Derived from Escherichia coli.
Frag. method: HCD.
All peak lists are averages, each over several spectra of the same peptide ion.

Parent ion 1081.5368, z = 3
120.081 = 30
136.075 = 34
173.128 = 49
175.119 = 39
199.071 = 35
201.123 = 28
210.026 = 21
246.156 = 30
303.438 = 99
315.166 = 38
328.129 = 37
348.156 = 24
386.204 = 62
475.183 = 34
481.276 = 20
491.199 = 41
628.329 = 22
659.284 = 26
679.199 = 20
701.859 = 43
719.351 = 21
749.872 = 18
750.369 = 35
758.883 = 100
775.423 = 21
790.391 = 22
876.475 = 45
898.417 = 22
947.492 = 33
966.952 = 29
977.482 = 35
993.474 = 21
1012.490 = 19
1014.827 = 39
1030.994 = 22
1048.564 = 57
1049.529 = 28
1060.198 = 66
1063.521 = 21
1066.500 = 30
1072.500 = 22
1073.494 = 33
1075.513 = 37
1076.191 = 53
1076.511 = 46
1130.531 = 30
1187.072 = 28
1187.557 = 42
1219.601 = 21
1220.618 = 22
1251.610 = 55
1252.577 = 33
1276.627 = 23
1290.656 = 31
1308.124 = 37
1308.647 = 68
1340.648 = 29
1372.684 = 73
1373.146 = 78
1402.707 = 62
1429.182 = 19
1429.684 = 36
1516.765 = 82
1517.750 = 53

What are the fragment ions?
173.128 a2; 175.119 y1; 201.123 b2; 246.156 y2; 315.166 b3; 386.204 b4; 481.276 b5-H2O; 628.329 b6; 659.284 y6-NH3; 758.883 b14-H2O²⁺; 898.417 y16²⁺; 966.952 y17²⁺; 977.482 y9; 1012.490 b18²⁺; 1014.827 y27³⁺; 1030.994 y18²⁺; 1060.198 prec-CH4SO³⁺; 1066.500 y19²⁺; 1075.513 prec-H2O³⁺; 1130.531 y20²⁺; 1187.072 y21²⁺; 1187.557 y21²⁺ isotope; 1219.601 y11; 1220.618 y11 isotope; 1251.610 y22²⁺; 1290.656 y12; 1308.124 y23²⁺; 1308.647 y23²⁺ isotope; 1340.648 y24-CH4SO²⁺; 1372.684 y24²⁺; 1429.182 y25²⁺; 1429.684 y25²⁺ isotope; 1516.765 b14-H2O; 1517.750 b14-NH3

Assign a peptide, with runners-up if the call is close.
1. TVNALEIELQAQHSM[+15.9949]RDALESTLAETEAR - near certain, 99%